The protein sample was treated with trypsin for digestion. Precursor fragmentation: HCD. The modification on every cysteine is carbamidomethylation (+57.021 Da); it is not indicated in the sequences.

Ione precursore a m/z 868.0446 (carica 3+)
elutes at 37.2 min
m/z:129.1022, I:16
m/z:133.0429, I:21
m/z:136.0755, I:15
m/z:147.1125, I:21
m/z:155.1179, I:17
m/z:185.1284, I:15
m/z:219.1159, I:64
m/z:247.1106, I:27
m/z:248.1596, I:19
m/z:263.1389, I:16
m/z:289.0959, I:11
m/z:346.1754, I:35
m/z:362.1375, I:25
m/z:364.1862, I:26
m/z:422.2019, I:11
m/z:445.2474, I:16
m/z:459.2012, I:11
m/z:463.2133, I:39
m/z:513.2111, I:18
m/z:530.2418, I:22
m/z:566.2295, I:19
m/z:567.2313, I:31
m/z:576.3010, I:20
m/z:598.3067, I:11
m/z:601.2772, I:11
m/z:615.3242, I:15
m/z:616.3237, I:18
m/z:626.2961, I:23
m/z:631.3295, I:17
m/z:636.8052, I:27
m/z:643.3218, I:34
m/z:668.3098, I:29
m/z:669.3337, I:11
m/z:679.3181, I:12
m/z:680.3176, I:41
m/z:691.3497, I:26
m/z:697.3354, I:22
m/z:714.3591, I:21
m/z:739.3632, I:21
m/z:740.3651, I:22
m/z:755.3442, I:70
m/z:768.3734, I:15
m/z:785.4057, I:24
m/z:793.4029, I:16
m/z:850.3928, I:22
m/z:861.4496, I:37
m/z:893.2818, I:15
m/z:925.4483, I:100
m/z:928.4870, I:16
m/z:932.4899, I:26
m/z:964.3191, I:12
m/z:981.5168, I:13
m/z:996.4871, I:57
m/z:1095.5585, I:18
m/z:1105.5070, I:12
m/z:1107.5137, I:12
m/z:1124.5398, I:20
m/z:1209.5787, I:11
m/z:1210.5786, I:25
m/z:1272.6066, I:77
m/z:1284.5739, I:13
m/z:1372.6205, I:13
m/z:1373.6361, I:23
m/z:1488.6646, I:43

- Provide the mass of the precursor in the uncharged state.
  2601.112 Da = 3 × (m/z − 1.00728).

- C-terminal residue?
  That is lysine (K).

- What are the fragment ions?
  y8 = 925.4483 | y6 = 755.3442 | y9 = 996.4871 | y8-CH4SO = 861.4496 | b6 = 643.3218 | y5 = 668.3098 | y9-CH4SO = 932.4899 | b8 = 785.4057 | b6-NH3 = 626.2961 | b7-NH3 = 697.3354 | b5 = 530.2418 | y1 = 147.1125 | immonium C(cam) = 133.0429 | b7 = 714.3591 | y10 = 1124.5398 | y2 = 248.1596 | b5-NH3 = 513.2111 | y1-H2O = 129.1022 | b2 = 185.1284 | b8-NH3 = 768.3734 | a6 = 615.3242 | y11 = 1284.5739 | y10-NH3 = 1107.5137 | int(ACNI) = 459.2012

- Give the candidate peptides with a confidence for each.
  LAACNIAAGGGDCSCQAGLSCM[Oxidation]LTK (prob. 99%)

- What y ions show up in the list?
  y1, y2, y5, y6, y8, y9, y10 and y11.

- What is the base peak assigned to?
  m/z 925.4483: y8, the last 8 residues (GLSCMLTK), charge 1+.

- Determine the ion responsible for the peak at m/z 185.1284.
  Ion: b2. m/z: 185.1284. Corresponds to the first 2 residues (LA), charge 1+.

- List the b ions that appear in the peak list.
  b2, b5, b6, b7 and b8.